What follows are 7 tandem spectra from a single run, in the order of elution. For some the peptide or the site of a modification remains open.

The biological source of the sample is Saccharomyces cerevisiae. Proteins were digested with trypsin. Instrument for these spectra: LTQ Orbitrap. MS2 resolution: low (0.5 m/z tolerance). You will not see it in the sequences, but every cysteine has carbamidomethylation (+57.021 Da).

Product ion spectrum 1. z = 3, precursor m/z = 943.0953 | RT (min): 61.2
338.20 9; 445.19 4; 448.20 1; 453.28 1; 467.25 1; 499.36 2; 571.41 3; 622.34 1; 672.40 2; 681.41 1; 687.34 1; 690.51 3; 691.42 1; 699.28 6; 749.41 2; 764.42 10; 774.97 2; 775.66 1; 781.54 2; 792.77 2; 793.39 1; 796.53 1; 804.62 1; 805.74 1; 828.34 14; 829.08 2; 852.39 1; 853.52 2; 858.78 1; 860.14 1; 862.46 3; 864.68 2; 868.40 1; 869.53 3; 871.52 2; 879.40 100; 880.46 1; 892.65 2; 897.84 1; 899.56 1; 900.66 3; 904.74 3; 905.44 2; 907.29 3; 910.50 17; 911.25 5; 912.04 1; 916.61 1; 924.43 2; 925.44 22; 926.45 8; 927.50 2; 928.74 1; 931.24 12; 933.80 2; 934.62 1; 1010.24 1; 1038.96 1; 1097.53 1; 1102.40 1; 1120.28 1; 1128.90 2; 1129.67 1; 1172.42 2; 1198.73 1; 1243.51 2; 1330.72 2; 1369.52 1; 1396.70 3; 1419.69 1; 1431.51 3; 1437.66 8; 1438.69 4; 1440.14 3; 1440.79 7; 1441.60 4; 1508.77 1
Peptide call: MSPNEQNGSVQASTPDPEQSATPETPK - 90%
Elemental formula: C115H183N33O48S; Precursor error: +0.9 ppm; Cleavages seen: 3 of 26; Order taken from the database: M1-Q11, A12-T14, P15-T22, P23-K27
Marked peaks:
571.41 y5
699.28 y13^2
828.34 y16^2
1396.70 y13
1431.51 b14

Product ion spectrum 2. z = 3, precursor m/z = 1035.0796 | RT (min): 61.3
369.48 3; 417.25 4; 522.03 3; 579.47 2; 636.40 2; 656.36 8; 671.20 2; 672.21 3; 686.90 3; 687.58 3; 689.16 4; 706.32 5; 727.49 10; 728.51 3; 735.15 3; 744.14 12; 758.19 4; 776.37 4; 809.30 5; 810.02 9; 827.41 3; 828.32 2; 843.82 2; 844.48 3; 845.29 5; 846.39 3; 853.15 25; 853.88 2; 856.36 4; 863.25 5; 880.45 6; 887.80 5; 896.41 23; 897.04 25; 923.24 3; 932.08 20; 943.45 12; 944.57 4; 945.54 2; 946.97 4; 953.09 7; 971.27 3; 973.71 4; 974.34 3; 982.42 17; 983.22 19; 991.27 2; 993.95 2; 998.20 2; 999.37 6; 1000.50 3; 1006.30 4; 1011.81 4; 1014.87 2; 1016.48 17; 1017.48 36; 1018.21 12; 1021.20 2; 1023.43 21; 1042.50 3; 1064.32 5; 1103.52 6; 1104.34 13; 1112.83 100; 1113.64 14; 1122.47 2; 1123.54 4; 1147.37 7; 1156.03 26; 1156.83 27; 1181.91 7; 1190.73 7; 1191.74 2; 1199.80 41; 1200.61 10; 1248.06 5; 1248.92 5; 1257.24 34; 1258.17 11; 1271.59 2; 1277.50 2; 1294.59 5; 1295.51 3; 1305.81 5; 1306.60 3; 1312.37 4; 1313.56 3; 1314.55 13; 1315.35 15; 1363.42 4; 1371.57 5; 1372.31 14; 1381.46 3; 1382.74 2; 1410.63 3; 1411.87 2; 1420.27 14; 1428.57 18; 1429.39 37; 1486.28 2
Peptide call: SCNNDDSSPYTASSMNTNDVSEAGTEGHR - 99%
Elemental formula: C119H183N39O55S2; Precursor error: +0.2 ppm; Cleavages seen: 16 of 28; Order taken from the database: S1-C2, P9-Y10, S14-T17, N18-D19, G24-R29
Marked peaks:
656.36 y6
706.32 b6
727.49 y7
728.51 y7 13C
744.14 y14^2 or b14^2
853.15 y16^2
856.36 y8
896.41 y17^2
932.08 y18^2
943.45 y9
944.57 y9 13C
982.42 y19^2
1042.50 y10
1112.83 y21^2
1156.03 y22^2
1199.80 y23^2
1257.24 y24^2
1271.59 y12
1312.37 b12
1313.56 b12 13C
1314.55 y25^2
1381.46 b13-18
1428.57 y27^2

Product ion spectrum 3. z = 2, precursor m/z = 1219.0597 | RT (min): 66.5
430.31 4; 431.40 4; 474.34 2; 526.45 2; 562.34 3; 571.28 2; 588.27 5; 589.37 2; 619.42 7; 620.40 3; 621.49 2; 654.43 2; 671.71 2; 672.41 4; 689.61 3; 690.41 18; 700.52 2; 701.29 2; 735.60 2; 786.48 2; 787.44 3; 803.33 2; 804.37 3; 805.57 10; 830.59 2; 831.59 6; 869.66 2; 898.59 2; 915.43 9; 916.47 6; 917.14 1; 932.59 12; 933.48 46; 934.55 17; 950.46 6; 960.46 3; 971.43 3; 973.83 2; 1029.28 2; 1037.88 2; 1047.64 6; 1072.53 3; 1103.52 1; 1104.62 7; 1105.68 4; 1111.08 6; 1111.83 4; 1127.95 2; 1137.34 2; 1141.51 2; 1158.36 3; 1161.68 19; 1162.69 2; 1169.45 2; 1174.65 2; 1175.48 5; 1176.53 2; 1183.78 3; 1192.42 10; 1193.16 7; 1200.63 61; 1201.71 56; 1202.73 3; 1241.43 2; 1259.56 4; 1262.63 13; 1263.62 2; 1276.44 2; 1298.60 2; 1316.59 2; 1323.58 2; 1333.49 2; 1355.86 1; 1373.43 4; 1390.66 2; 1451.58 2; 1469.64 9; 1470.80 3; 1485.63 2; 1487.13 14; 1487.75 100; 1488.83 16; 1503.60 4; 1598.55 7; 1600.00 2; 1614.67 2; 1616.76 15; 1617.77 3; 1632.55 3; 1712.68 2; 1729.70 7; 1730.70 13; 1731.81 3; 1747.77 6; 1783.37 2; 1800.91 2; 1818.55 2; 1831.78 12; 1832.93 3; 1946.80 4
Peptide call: QSFQDTNEPQTGGIEDAGGSGTIK - 99%
Elemental formula: C100H157N29O42; Precursor error: +0.3 ppm; Cleavages seen: 12 of 23; Order taken from the database: Q1-D5, T6-N7, P9-Q10, G19-K24
Marked peaks:
562.34 y6
588.27 b5-18
619.42 y7
620.40 y7 13C
672.41 y8-18
690.41 y8
787.44 y9-18
804.37 b7-17
805.57 y9
932.59 b8-18
933.48 b8-17
950.46 b8
1047.64 y11
1104.62 y12
1105.68 y12 13C
1161.68 y13
1162.69 y13 13C
1175.48 b10
1176.53 b10 13C
1259.56 b11-17
1262.63 y14
1263.62 y14 13C
1485.63 b14-18
1487.75 y16
1488.83 y16 13C
1503.60 b14
1616.76 y17
1617.77 y17 13C
1729.70 b16-18
1730.70 b16-17 or y18
1747.77 b16
1800.91 b17-18
1831.78 y19
1832.93 y19 13C

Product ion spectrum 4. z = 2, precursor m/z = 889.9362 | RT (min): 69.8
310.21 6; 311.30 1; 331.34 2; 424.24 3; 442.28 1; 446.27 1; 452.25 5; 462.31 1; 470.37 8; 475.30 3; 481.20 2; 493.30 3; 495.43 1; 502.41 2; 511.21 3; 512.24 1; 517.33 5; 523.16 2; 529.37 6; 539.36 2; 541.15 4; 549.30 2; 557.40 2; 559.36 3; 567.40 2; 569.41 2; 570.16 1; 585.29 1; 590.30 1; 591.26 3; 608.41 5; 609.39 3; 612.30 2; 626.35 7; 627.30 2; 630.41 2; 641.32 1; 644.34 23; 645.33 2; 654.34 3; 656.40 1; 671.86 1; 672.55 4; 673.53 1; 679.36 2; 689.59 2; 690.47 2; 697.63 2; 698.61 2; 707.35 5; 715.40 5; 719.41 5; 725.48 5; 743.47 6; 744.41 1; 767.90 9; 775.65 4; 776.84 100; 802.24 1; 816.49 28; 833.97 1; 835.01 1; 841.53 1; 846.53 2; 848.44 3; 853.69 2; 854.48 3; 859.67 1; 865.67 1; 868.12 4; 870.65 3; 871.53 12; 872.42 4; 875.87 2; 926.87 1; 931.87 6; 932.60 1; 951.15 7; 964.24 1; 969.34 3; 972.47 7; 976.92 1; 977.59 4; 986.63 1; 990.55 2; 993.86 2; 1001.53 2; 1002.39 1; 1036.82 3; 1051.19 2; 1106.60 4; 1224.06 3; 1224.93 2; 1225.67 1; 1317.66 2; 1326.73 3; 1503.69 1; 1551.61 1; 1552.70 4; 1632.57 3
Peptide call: EISYM[Oxidation]HSEGVLAGELK - 90%
Elemental formula: C77H123N19O27S; Precursor error: +1.2 ppm; Cleavages seen: 4 of 15; Order taken from the database: E1-S3, M5-V10, A12-K16
Marked peaks:
475.30 b4-18
493.30 b4
517.33 y5
630.41 y6
725.48 y13^2
816.49 y15-18^2

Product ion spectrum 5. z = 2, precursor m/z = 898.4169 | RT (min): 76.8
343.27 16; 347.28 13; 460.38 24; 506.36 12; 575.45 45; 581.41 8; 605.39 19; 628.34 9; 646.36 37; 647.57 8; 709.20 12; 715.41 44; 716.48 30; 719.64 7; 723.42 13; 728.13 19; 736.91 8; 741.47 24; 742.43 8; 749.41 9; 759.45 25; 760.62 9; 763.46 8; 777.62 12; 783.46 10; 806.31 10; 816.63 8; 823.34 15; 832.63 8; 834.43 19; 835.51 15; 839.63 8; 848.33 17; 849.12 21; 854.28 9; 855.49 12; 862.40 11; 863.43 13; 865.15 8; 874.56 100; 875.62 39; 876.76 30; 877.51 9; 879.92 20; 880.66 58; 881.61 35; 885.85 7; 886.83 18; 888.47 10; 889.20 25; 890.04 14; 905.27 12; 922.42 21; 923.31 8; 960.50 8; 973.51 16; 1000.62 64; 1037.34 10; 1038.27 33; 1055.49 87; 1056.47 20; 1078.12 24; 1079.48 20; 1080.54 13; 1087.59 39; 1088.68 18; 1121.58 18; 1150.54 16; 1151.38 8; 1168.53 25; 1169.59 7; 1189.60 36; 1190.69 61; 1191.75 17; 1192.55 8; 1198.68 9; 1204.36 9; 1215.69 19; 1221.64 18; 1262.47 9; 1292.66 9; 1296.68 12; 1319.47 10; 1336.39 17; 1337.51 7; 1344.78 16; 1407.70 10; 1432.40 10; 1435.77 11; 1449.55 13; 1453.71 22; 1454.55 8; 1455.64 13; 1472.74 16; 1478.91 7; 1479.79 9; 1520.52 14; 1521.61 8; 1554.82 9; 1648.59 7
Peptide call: YCQEQNVDLADLATR - 99%
Elemental formula: C74H118N22O28S; Precursor error: -0.8 ppm; Cleavages seen: 11 of 14; Order taken from the database: Y1-C2, A13-R15
Marked peaks:
347.28 y3
460.38 y4
575.45 y5
581.41 b4
628.34 y6-18
646.36 y6
709.20 b5
736.91 y13^2
741.47 y7-18
759.45 y7
760.62 y7 13C
806.31 b6-17
823.34 b6
874.56 y8
875.62 y8 13C
922.42 b7
923.31 b7 13C
973.51 y9
1037.34 b8
1087.59 y10
1088.68 y10 13C
1150.54 b9
1151.38 b9 13C
1198.68 y11-17
1215.69 y11
1221.64 b10
1319.47 b11-17
1344.78 y12
1449.55 b12
1472.74 y13

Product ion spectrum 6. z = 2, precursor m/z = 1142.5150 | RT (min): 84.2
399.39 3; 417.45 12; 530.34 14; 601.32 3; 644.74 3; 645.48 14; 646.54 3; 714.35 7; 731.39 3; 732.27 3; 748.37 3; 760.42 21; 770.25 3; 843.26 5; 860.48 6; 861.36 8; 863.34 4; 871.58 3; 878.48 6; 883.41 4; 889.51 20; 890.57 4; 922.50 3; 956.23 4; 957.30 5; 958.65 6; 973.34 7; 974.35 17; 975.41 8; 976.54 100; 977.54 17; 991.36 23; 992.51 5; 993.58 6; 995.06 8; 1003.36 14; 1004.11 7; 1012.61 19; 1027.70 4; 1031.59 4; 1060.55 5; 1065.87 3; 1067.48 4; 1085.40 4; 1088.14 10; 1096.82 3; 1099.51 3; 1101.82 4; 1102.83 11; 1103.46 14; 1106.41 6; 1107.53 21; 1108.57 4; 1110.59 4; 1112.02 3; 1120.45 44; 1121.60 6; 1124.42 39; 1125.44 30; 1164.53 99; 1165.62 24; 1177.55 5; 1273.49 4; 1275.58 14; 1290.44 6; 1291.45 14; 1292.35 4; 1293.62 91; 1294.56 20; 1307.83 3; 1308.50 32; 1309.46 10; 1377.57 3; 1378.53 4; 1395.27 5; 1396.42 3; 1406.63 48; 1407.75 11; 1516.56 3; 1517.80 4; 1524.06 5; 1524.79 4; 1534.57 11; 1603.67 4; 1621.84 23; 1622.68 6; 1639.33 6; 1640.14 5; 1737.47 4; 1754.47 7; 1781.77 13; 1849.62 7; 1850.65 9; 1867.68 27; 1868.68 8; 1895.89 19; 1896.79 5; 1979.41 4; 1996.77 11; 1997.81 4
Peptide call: FIQNCSQIEGMSEDDIELR - 99%
Elemental formula: C94H150N26O36S2; Precursor error: +0.3 ppm; Cleavages seen: 16 of 18; Order taken from the database: F1-I2, L18-R19
Marked peaks:
399.39 y3-18
417.45 y3
530.34 y4
645.48 y5
646.54 y5 13C
732.27 b6-18
760.42 y6
860.48 b7-18
861.36 b7-17
871.58 y7-18
878.48 b7
889.51 y7
890.57 y7 13C
973.34 b8-18
974.35 b8-17
975.41 b8-17 13C
976.54 y8
977.54 y8 13C
991.36 b8
992.51 b8 13C
1012.61 y17^2
1103.46 b9-17
1107.53 y9
1108.57 y9 13C
1120.45 b9
1121.60 b9 13C
1164.53 y10
1165.62 y10 13C
1177.55 b10
1275.58 y11-18
1290.44 b11-18
1291.45 b11-17
1292.35 b11-17 13C
1293.62 y11
1294.56 y11 13C
1308.50 b11
1309.46 b11 13C
1377.57 b12-18
1378.53 b12-17
1406.63 y12
1407.75 y12 13C
1517.80 y13-17
1524.79 b13
1534.57 y13
1603.67 y14-18
1621.84 y14
1781.77 y15
1850.65 b16-17
1867.68 b16
1868.68 b16 13C
1895.89 y16
1896.79 y16 13C
1996.77 b17
1997.81 b17 13C

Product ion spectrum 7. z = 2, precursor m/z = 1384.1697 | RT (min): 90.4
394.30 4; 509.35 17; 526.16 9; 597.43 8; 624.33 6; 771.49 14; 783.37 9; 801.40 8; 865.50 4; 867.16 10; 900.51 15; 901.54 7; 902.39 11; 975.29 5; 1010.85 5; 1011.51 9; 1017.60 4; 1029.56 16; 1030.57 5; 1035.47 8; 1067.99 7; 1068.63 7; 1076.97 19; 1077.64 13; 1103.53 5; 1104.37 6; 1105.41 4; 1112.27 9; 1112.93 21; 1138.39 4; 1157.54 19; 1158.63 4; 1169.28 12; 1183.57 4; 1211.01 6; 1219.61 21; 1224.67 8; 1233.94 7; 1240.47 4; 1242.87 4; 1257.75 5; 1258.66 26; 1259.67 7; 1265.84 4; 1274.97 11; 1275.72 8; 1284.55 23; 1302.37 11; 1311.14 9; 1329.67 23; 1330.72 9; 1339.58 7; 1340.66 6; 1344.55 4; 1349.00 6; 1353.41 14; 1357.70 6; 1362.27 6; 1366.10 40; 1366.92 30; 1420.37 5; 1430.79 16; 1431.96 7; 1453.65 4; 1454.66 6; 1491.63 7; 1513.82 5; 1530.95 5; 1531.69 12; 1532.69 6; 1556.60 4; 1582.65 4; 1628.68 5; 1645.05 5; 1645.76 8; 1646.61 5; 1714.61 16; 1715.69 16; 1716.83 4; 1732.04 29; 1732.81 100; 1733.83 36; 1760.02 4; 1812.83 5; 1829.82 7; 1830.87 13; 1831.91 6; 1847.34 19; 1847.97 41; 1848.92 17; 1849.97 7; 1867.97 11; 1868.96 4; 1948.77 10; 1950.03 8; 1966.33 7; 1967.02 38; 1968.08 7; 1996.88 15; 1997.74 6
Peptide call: no confident match